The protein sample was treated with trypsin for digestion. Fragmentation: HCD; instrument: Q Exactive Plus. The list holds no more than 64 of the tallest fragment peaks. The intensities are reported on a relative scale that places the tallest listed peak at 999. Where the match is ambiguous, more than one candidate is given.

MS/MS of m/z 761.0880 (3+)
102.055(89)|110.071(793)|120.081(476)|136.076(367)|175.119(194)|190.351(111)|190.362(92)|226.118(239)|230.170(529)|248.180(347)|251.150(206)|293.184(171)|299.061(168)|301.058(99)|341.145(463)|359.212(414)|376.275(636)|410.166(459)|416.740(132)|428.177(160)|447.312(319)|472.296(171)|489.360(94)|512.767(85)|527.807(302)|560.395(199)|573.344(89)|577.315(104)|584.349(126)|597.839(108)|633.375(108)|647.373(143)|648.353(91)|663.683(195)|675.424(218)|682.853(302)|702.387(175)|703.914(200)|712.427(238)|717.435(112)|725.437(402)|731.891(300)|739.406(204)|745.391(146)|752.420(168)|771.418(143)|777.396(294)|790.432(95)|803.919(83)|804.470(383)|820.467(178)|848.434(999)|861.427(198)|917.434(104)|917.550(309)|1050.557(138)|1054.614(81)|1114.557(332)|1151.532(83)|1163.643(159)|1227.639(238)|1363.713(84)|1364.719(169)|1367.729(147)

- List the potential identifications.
  (+229.16)-AVNEGALDDIHLEDIAK(+229.16) (99%)

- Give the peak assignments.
  - imm(E), 102.055
- imm(H), 110.071
- tag ion, 230.170
- y1, 376.275
- y2, 447.312
- y7++, 527.807
- y3, 560.395
- y8++, 584.349
- y4, 675.424
- b11++, 682.853
- b6, 771.418
- b13++, 803.919
- y5, 804.470
- b14++, 861.427
- y6, 917.550
- y7, 1054.614
- b9, 1114.557
- b10, 1227.639

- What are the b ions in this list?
  b6, b9, b10, b11, b13 and b14.

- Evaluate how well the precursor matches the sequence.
  The computed m/z is 761.0862; the error is therefore +2.4 ppm.

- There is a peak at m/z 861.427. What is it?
  m/z 861.427, ion b14++, the first 14 residues (AVNEGALDDIHLED), charge 2+.